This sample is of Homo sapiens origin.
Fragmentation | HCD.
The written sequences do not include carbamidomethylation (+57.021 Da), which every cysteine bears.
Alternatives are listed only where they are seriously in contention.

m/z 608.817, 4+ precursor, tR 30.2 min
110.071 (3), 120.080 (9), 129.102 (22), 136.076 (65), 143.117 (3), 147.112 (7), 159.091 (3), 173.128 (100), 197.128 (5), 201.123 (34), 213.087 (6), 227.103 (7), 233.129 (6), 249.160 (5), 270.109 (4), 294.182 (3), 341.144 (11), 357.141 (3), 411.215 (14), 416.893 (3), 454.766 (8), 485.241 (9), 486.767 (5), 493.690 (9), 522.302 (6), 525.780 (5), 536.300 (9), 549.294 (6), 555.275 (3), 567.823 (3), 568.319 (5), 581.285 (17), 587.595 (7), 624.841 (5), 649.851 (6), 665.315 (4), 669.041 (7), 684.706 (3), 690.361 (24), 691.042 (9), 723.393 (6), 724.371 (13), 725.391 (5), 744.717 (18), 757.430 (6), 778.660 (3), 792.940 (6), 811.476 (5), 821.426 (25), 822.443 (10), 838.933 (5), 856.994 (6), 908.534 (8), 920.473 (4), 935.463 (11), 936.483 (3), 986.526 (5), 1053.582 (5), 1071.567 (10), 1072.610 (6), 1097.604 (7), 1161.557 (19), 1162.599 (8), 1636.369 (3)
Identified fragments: 147.112 = y1; 294.182 = y2; 197.128 = y3^2; 724.371 = y6; 821.426 = y7; 411.215 = y7^2; 935.463 = y8; 1161.557 = y10; 581.285 = y10^2; 986.526 = y18^2; 690.361 = y19^3; 744.717 = y20^3; 201.123 = b2; 129.102 = y1-18; 920.473 = y17-17^2; 173.128 = a2; 213.087 = internal PD; 227.103 = internal PE; 270.109 = internal PDG; 341.144 = internal PEN; 357.141 = internal PDGS; 120.080 = imm(F); 136.076 = imm(Y)
Best hit: SLYPDGSKPVKVPENPPSM[Oxidation]VFK
Match confidence: confident, 99%
Other possibilities: none in contention
Chemical formula: C111H174N26O33S; Theoretical neutral mass: 2431.2457 Da; Share of listed intensity explained: 64%; Backbone bonds with an ion: 10 of 21; Source protein: Transgelin (TAGLN, Q01995); Organism: Homo sapiens; Measured neutral mass: 2431.239 Da; Residues the ladder does not order: S1-L2, D5-V12, P13-E14, P17-M19